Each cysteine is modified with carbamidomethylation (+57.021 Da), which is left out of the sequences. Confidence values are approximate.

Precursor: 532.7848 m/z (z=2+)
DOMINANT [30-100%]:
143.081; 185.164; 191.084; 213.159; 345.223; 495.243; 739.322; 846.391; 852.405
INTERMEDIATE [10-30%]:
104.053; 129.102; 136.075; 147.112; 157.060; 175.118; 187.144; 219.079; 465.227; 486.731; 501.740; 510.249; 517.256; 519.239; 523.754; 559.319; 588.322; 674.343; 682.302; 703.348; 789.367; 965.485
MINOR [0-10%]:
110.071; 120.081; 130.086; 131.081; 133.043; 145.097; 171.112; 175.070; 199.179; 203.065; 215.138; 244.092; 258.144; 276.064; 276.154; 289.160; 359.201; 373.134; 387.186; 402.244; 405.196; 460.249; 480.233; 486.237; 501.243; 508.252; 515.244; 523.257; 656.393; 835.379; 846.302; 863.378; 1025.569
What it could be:
1) VLLGYNEEK	near certain
Modified residues: none
Molecular formula: C48H77N11O16
Calculated mass: 1063.5550 Da
Intensity explained: 35%
Bonds covered: 8 of 8
Neutral mass: 1063.555 Da
Fragment annotation: 147.112 = y1, 276.154 = y2, 405.196 = y3, 519.239 = y4, 682.302 = y5, 739.322 = y6, 852.405 = y7, 965.485 = y8, 213.159 = b2, 129.102 = y1-H2O, 130.086 = y1-NH3, 258.144 = y2-H2O, 387.186 = y3-H2O, 835.379 = y7-NH3, 185.164 = a2, 373.134 = internal-NEE, 136.075 = Imm-Y

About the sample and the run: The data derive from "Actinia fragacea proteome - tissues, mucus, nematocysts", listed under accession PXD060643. The sample is from Actinia fragacea. Experimental condition: extract: SDT buffer protein extract, trypsin digest. The digest was prepared with trypsin. Data were collected on Q Exactive HF.